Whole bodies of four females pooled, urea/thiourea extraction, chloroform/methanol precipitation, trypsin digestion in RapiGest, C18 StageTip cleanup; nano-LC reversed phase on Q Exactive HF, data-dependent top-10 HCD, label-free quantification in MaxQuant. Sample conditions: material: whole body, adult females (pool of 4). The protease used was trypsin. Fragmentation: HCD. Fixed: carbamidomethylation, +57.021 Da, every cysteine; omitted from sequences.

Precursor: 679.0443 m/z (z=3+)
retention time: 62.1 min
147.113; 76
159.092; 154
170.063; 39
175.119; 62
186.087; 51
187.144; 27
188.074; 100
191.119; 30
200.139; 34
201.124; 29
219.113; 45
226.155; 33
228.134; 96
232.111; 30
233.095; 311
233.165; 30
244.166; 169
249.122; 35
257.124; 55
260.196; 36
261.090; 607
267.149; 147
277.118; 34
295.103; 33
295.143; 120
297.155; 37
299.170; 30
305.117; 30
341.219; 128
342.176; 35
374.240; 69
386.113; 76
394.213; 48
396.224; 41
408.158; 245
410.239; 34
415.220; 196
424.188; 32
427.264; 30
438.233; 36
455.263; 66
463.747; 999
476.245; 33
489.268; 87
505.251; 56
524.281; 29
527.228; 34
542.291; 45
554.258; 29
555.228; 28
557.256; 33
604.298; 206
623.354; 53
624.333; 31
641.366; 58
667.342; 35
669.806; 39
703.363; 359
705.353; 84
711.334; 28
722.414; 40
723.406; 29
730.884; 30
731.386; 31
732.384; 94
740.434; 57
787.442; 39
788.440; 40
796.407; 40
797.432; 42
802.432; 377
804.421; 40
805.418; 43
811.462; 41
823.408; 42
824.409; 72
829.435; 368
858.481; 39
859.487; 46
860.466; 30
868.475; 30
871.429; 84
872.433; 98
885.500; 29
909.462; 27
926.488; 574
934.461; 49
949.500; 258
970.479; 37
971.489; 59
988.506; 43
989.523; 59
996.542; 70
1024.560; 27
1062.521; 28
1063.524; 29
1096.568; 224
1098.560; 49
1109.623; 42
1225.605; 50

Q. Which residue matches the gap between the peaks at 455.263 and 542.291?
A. The step is 87.028; serine (S) has residue mass 87.032 and matches it.

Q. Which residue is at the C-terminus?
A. Residue: arginine (R).

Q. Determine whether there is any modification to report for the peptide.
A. None to report.

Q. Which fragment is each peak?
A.
y1 175.119
a3 200.139
b3 228.134
internal AGQ 257.124
internal GQL 299.170
b4 342.176
internal GQLP 396.224
y8(2+) 415.220
a5 427.264
b5-17 438.233
b5 455.263
y9(2+) 463.747
y4 505.251
b6-18 524.281
b6 542.291
b7-18 623.354
b7-17 624.333
b7 641.366
b8-18 722.414
b8-17 723.406
y7 732.384
b8 740.434
b9 811.462
y8 829.435
b10 868.475
y9-17 909.462
y9 926.488
b11 996.542
b12 1109.623

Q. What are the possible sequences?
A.
1. AGVNISVVAGQLPPGAVAQMR | very strong, 99%